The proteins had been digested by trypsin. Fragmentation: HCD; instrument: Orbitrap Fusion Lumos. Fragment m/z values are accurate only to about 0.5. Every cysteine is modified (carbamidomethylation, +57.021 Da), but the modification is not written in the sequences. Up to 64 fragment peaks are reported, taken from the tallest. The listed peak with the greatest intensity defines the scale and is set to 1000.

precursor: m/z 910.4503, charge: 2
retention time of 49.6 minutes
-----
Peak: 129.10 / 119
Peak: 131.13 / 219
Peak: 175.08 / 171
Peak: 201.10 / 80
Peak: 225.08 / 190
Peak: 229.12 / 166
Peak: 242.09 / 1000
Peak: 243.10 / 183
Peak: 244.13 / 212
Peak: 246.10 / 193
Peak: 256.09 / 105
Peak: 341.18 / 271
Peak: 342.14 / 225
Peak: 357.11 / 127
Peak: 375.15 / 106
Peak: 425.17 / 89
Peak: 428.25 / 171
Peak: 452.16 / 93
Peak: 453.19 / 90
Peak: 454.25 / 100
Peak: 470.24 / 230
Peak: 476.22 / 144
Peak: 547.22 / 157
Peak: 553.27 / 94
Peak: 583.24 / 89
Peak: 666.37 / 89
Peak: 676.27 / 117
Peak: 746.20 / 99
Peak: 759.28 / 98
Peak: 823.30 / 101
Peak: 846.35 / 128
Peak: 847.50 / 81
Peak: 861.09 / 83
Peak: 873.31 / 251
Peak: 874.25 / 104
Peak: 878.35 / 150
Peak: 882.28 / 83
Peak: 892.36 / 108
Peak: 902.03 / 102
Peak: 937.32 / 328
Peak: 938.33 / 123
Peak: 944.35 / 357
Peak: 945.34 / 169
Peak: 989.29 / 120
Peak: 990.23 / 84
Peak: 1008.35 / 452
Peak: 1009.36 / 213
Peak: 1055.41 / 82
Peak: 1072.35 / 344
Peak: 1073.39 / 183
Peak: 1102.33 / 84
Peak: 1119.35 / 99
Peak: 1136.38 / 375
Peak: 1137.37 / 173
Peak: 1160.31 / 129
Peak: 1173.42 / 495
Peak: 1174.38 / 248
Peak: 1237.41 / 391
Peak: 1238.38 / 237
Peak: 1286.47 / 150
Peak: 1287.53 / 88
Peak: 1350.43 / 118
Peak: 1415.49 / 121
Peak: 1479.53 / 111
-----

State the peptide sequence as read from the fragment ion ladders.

Since the precursor at m/z 910.4503 has charge 2+, its neutral mass is 1818.886 Da.

For the y series, read from the C-terminus and start from water plus a proton (19.018):
y1 175.08: +156.06 = R
y2 246.10: +71.02 = A
y3 375.15: +129.05 = E
y4 476.22: +101.07 = T
y5 547.22: +71.00 = A
y6 676.27: +129.05 = E
y7 823.30: +147.03 = perhaps F, or M(+15.99)
y8 937.32: +114.02 = N
y9 1008.35: +71.03 = A
y10 1136.38: +128.03 = K/Q
y11 1237.41: +101.03 = T
y12 1350.43: +113.02 = L/I
y13 1479.53: +129.10 = E
Whole peptide (MH+) minus the last y ion: 340.36 = a gap, not read here

The b ladder begins at 1.007 (a proton) and is read from the N-terminus:
b2 242.09: +241.08 = a gap (could be K/Q + L/I, in either order)
b3 341.18: +99.09 = V
b4 470.24: +129.06 = E
b5 583.24: +113.00 = L/I

From these steps alone: {241.08}VELT(K/Q)AN{147.03}EATEAR. Leu and Ile weigh the same, so both are written L.

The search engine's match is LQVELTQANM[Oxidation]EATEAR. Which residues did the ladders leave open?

241.08 Da is LQ, whose residues add up to 241.143.
147.03 Da is M[Oxidation], whose residues add up to 147.035.
Total: 1818.878 Da calculated, 1818.886 Da from the precursor.

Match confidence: 0.99
Fragment assignments: 175.08 y_1; 225.08 b_2-NH3; 229.12 y_2-NH3; 242.09 b_2; 246.10 y_2; 341.18 b_3; 357.11 y_3-H2O; 375.15 y_3; 452.16 b_4-H2O; 470.24 b_4; 476.22 y_4; 547.22 y_5; 583.24 b_5; 666.37 b_6-H2O; 676.27 y_6; 823.30 y_7; 937.32 y_8; 938.33 y_8 13C; 1008.35 y_9; 1009.36 y_9 13C; 1136.38 y_10; 1137.37 y_10 13C; 1237.41 y_11; 1238.38 y_11 13C; 1350.43 y_12; 1479.53 y_13